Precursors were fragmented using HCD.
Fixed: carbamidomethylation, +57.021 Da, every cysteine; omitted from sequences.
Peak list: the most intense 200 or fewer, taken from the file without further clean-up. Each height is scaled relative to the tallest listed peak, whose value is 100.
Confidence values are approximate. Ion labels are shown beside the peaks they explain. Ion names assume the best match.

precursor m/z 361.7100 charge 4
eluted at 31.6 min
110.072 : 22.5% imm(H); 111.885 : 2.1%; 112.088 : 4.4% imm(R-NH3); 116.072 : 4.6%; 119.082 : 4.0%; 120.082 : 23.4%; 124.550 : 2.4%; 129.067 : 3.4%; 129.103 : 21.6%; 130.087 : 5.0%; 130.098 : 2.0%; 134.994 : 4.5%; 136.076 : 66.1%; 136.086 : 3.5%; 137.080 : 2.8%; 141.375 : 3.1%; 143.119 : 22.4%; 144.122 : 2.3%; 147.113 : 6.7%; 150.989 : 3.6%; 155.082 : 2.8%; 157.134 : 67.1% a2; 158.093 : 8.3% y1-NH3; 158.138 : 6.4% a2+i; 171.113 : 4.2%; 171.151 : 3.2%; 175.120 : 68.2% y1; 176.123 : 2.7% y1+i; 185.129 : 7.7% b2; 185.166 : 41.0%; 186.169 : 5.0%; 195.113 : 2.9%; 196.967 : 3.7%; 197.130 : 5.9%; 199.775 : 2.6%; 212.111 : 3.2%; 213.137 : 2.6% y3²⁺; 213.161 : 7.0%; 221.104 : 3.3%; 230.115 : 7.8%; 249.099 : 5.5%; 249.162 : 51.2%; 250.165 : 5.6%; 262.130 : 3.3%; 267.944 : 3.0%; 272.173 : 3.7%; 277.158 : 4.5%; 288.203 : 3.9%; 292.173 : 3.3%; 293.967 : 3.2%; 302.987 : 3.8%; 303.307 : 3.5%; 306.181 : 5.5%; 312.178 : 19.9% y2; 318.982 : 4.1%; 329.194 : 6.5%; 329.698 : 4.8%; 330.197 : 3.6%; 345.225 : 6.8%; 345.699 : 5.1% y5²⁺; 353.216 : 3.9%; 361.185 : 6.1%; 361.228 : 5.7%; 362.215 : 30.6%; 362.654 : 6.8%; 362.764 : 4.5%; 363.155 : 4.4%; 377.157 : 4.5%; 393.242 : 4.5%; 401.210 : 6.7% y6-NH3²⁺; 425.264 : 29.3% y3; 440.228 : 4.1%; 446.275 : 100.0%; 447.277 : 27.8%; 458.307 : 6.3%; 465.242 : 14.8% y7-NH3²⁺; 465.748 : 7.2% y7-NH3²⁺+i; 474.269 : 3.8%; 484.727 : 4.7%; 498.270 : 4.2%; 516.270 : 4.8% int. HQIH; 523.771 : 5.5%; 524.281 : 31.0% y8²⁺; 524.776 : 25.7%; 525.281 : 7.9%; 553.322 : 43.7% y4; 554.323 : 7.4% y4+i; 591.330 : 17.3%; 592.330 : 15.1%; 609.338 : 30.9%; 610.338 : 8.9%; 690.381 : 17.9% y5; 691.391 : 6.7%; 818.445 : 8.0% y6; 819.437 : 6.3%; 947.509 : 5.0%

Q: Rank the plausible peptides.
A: AIVITQQHQIHR
Confidence: 0.90
Alternative assignments: none close

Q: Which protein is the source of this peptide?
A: Nuclear receptor coactivator 5 (NCOA5, Q9HCD5), residues 253 to 264.

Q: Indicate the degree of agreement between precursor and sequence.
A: Theory gives m/z 361.7099; the error is then +0.2 ppm.

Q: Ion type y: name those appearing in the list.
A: y1, y2, y3, y4, y5, y6 and y8.